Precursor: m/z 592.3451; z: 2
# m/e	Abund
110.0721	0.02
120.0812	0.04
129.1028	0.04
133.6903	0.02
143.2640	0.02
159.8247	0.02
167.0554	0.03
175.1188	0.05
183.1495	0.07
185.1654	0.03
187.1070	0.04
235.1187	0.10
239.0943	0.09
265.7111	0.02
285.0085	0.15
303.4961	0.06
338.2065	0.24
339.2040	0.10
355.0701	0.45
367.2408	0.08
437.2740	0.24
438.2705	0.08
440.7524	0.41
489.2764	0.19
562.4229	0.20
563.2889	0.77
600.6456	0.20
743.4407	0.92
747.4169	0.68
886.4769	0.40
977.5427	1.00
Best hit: (pyro)-QLIVALPQYR - probable
Calculated monoisotopic mass: 1182.6761 Da
Error: -0.4 ppm
Explained intensity: 31%
Backbone bonds with an ion: 4 of 9
Source protein: SM/Sec1-family protein (CHLRE_11g467699v5, A0A2K3D7R4)
Residues: 342-351
Neutral mass: 1182.676 Da
Annotated peaks:
  175.1188 y1
  338.2065 b3
  339.2040 int LPQ
  437.2740 b4
  563.2889 y4
  747.4169 y6

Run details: Species: Chlamydomonas reinhardtii. Conditions of this sample: material: cells, membrane-enriched pellet; treatment: control (UV-B blocked); time: 16 h; medium: High Salt Medium. The protease here was trypsin. For these measurements the instrument was Q Exactive HF.